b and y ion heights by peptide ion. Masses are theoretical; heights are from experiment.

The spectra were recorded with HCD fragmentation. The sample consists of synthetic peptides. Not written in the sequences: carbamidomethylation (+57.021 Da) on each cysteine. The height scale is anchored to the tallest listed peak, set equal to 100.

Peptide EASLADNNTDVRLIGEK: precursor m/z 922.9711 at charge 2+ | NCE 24
    147.113 37 y1
    288.119 21 b3
    333.177 62 y3
    472.240 31 b5
    587.267 38 b6
    629.841 48 y11²⁺
    722.873 37 y13²⁺
    779.415 79 y14²⁺
    814.515 88 y7
    822.931 100 y15²⁺
    858.450 88 y16²⁺
    916.401 29 b9
    1030.589 33 y9
    1031.428 27 b10
    1258.675 65 y11
    1373.702 56 y12
    1399.681 33 b13
    1444.739 56 y13
    1512.765 56 b14
    1698.829 27 b16

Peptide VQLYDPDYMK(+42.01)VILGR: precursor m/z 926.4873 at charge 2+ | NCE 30
    175.119 4 y1
    228.134 73 b2
    232.140 5 y2
    341.218 31 b3
    345.224 5 y3
    458.309 11 y4
    617.337 12 y10²⁺
    619.309 4 b5
    858.523 5 y7
    1021.586 14 y8
    1233.666 100 y10
    1348.693 28 y11
    1511.756 33 y12
    1624.840 22 y13

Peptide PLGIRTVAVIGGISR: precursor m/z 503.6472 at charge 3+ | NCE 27
    175.119 1 y1
    211.144 9 b2
    262.151 2 y2
    268.166 2 b3
    301.685 12 y6²⁺
    369.237 8 b7²⁺
    375.235 3 y3
    404.756 27 b8²⁺
    432.257 17 y4
    454.290 26 b9²⁺
    489.278 100 y5
    510.832 5 b10²⁺
    539.343 2 b11²⁺
    564.846 1 y11²⁺
    602.362 39 y6
    621.388 2 y12²⁺
    649.899 90 y13²⁺
    701.430 7 y7
    706.441 45 y14²⁺
    737.467 4 b7
    772.468 5 y8
    808.504 30 b8
    907.572 51 b9
    1020.656 1 b10

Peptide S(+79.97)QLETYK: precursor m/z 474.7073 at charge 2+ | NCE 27
    147.113 19 y1
    296.064 6 b2
    310.176 11 y2
    327.179 1 y5²⁺
    391.208 1 y6²⁺
    409.148 3 b3
    411.224 20 y3
    540.266 52 y4
    653.350 100 y5
    781.409 10 y6

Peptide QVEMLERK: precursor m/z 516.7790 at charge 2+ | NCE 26
    147.113 29 y1
    228.134 23 b2
    303.214 23 y2
    338.694 8 y5²⁺
    357.177 6 b3
    403.215 14 y6²⁺
    432.257 19 y3
    443.726 39 b7²⁺
    452.750 5 y7²⁺
    545.341 35 y4
    676.381 34 y5
    805.424 100 y6
    904.492 7 y7

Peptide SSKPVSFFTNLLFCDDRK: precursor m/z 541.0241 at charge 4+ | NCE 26
    147.113 1 y1
    175.071 4 b2
    250.147 2 b5²⁺
    293.663 3 b6²⁺
    303.166 2 b3
    303.214 4 y2
    367.198 4 b7²⁺
    418.241 2 y3
    420.687 6 y6²⁺
    427.880 4 y10³⁺
    440.732 3 b8²⁺
    476.903 13 y11³⁺
    477.229 23 y7²⁺
    491.256 4 b9²⁺
    499.287 7 b5
    525.926 7 y12³⁺
    533.268 2 y4
    533.771 16 y8²⁺
    586.320 22 b6
    590.793 44 y9²⁺
    641.316 100 y10²⁺
    663.008 6 y16³⁺
    692.019 2 y17³⁺
    693.298 7 y5
    714.851 79 y11²⁺
    733.388 30 b7
    788.385 17 y12²⁺
    831.901 8 y13²⁺
    840.367 17 y6
    880.456 6 b8
    953.451 9 y7
    1066.535 2 y8